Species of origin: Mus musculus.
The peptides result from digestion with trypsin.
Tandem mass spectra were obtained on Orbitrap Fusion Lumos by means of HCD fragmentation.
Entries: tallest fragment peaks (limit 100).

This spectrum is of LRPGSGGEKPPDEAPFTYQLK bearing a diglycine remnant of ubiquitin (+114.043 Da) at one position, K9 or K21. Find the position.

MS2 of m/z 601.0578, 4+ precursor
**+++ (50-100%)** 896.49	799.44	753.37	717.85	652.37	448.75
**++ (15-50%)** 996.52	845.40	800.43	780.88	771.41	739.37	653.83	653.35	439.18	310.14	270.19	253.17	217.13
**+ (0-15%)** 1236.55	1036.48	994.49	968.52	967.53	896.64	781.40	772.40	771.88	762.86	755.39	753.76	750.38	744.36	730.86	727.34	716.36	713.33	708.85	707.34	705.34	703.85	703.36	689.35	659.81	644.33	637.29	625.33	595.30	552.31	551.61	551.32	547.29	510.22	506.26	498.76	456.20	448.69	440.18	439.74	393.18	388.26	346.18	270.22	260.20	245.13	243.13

y7(2+) at 448.75, b13(2+) at 717.85 and y7 at 896.49 will fit K9 but will not fit K21. Position of the modification: K9. Written out: LRPGSGGEK(gg)PPDEAPFTYQLK.

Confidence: 0.99
Peak labels: 217.13 internal PF-28; 245.13 internal PF; 253.17 b2-17; 260.20 y2; 270.19 b2; 310.14 internal PPD; 346.18 internal PFT; 388.26 y3; 393.18 internal TYQ; 439.18 internal PPDE; 439.74 y7-18(2+); 448.75 y7(2+); 498.76 b9(2+); 506.26 internal TYQL; 510.22 internal PPDEA; 547.29 b10(2+); 551.32 y4; 625.33 b7; 637.29 internal PFTYQ; 644.33 b12-18(2+); 652.37 y5; 703.36 y12(2+); 703.85 y12(2+) iso1; 708.85 b13-18(2+); 717.85 b13(2+); 744.36 b14-18(2+); 750.38 internal PFTYQL; 753.37 b14(2+); 799.44 y6; 896.49 y7; 967.53 y8; 996.52 b9